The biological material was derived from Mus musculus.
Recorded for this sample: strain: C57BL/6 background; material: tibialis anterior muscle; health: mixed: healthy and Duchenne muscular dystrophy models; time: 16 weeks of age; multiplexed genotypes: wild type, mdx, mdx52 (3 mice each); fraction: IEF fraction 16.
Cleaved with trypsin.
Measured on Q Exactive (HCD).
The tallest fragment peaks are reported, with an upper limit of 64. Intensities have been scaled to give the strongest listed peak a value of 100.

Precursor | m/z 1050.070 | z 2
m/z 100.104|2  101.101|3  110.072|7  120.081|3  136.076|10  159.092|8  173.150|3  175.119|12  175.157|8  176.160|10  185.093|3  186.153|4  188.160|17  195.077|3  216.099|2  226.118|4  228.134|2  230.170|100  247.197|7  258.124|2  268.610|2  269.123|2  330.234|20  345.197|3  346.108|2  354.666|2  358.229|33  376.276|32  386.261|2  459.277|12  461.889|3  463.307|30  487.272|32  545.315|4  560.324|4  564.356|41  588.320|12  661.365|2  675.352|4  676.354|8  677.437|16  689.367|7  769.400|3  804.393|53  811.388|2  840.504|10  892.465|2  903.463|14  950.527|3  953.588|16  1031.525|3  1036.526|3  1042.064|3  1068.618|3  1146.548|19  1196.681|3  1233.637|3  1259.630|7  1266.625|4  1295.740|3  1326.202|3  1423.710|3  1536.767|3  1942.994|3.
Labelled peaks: immonium Y 136.076 | internal-VQ 228.134 | intact tag 230.170 | a1 330.234 | b1 358.229 | y1 376.276 | a2 459.277 | y2 463.307 | b2 487.272 | a3 560.324 | y3 564.356 | b3 588.320 | y4 677.437 | b4 689.367 | b5 804.393 | y5 840.504 | b6 903.463 | y6 953.588 | b7 1031.525 | y7 1068.618 | b8 1146.548 | y8 1196.681 | b9 1259.630 | y9 1295.740
Candidates:
1. (tmt)-QETTDVQDLYITSK(tmt) (firm)
Mods: a TMT 6/10/11-plex tag on the N-terminus and a TMT 6/10/11-plex tag on K14
Monoisotopic mass: 2098.1200 Da
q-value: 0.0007
Protein match: Microtubule-actin cross-linking factor 1, isoforms 1/2/3/4 (Macf1, Q9QXZ0)
Precursor neutral mass: 2098.125 Da